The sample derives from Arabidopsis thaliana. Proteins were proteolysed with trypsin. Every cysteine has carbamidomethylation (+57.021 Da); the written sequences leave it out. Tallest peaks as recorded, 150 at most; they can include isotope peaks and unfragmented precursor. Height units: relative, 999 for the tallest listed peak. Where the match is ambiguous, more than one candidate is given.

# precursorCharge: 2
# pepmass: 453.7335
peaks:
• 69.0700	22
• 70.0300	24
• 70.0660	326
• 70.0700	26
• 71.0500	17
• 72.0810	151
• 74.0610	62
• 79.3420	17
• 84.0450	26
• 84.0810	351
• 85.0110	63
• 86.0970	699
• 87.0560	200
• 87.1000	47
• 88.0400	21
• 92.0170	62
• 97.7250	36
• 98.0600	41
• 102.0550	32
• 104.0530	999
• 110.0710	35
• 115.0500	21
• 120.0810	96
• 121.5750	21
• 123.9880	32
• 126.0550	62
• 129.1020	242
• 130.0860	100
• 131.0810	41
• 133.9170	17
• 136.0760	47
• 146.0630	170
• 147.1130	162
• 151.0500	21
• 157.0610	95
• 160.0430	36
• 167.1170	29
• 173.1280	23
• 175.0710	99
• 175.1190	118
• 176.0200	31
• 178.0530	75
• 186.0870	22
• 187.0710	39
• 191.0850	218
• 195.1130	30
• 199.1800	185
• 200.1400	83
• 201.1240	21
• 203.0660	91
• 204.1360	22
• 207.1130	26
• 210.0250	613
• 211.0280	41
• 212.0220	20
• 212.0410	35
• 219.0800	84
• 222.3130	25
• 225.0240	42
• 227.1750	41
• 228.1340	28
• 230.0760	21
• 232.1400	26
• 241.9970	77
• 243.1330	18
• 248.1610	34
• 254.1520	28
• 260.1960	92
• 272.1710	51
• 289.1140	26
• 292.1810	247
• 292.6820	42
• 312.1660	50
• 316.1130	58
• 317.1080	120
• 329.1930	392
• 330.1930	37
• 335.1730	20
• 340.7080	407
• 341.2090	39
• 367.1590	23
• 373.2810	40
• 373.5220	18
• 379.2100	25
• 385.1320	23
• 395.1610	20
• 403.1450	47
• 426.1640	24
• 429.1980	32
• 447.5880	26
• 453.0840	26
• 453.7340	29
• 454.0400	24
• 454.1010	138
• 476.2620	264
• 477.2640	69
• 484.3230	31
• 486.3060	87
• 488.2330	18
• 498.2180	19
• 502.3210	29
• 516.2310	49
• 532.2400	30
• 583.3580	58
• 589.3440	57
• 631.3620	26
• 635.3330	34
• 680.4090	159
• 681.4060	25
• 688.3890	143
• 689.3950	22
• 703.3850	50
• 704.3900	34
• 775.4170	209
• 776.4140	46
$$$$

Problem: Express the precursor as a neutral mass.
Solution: Using (m/z − 1.00728) × 2, the mass is 905.452 Da.

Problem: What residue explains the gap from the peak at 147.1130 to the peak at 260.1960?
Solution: The observed gap, 113.0830, agrees with the residue mass of leucine or isoleucine (L/I), 113.0841.

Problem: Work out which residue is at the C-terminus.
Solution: K = lysine.

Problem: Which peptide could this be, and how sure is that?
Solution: MSGEELLK
Confidence: almost certain

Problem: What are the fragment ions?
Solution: 84.0450 immonium E-H2O; 84.0810 immonium K-NH3; 86.0970 immonium L/I; 87.1000 immonium L/I isotope; 102.0550 immonium E; 104.0530 immonium M; 129.1020 y_1-H2O+; 130.0860 y_1-NH3+; 147.1130 y_1+; 191.0850 a_2+; 219.0800 b_2+; 260.1960 y_2+; 316.1130 int. GEE; 373.2810 y_3+; 379.2100 y_7-H2O++; 403.1450 int. SGEE; 429.1980 int. GEEL; 453.7340 parent++; 502.3210 y_4+; 631.3620 y_5+; 688.3890 y_6+; 689.3950 y_6+ isotope; 775.4170 y_7+; 776.4140 y_7+ isotope